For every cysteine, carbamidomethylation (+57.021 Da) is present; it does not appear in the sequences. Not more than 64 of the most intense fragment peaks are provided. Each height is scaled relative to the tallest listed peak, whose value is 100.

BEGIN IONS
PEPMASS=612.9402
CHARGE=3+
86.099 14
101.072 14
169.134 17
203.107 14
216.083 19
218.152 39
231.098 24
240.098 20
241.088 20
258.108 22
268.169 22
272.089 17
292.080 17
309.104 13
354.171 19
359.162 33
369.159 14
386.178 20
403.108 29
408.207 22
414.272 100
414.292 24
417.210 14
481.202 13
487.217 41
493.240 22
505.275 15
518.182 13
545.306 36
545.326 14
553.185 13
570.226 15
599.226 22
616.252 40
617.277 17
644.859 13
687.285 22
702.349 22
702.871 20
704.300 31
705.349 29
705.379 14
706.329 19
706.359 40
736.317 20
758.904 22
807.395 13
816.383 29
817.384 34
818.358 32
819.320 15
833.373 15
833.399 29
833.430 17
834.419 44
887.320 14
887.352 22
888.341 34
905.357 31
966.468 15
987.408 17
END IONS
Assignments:
* 218.152 = y2 +AK
* 414.272 = y4 +PV
* 545.306 = y5 +M
* 705.349 = y6 +C
* 833.399 = y7 +Q
* 417.210 = y7^2+
* 231.098 = b2 +TE
* 359.162 = b3 +Q
* 487.217 = b4 +Q
* 616.252 = b5 +E
* 905.357 = b8 +SDS
* 816.383 = y7-17
* 599.226 = b5-17
* 887.352 = b8-18
* 888.341 = b8-17
* 987.408 = b9-17
* 203.107 = a2
* 268.169 = internal PVA
* 101.072 = Q immonium
Candidate sequences:
#1 TEQQESDSVQCMPVAK 0.99
PTMs: only the fixed ones; Molecular formula: C73H121N21O30S2; Calculated monoisotopic mass: 1835.8030 Da; Precursor neutral mass: 1835.799 Da; Order taken from the database: T1-E2, S6-S8, P13-V14, A15-K16

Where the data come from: The sample material stems from Homo sapiens. The sample: strain: 414C2 induced pluripotent stem cell line; material: cells. Protease: trypsin. Mass spectrometer: TripleTOF 5600.